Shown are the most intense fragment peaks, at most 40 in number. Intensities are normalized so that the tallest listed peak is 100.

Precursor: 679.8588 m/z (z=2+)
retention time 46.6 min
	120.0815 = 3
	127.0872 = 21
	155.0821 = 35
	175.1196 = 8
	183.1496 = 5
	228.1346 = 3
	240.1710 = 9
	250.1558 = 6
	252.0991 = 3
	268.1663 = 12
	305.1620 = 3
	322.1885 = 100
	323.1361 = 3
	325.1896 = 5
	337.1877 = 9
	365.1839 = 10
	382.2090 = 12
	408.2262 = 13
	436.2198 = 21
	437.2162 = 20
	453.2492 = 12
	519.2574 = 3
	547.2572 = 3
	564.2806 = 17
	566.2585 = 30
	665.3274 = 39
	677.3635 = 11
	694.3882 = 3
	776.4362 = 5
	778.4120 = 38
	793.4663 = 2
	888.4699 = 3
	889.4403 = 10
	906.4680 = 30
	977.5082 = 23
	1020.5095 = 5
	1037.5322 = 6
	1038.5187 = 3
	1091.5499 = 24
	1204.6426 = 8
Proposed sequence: GPLNAQLVEDFR
P(correct): 99%
Molecular formula: C60H95N17O19; Monoisotopic mass: 1357.6990 Da; Precursor mass error: +3.0 ppm; Share of listed intensity explained: 92%; Taxon: Homo sapiens; Measured neutral mass: 1357.703 Da
Peaks accounted for:
175.1196	y_1
322.1885	y_2
437.2162	y_3
566.2585	y_4
665.3274	y_5
778.4120	y_6
906.4680	y_7
977.5082	y_8
1091.5499	y_9
1204.6426	y_10
155.0821	b_2
268.1663	b_3
382.2090	b_4
453.2492	b_5
694.3882	b_7
793.4663	b_8
1037.5322	b_10
305.1620	y_2-NH3
889.4403	y_7-NH3
250.1558	b_3-H2O
365.1839	b_4-NH3
436.2198	b_5-NH3
564.2806	b_6-NH3
677.3635	b_7-NH3
776.4362	b_8-NH3
1020.5095	b_10-NH3
127.0872	a_2
240.1710	a_3
228.1346	internal LN
325.1896	internal PLN
120.0815	F immonium

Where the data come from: Sample organism: Homo sapiens. The spectra were recorded with HCD fragmentation.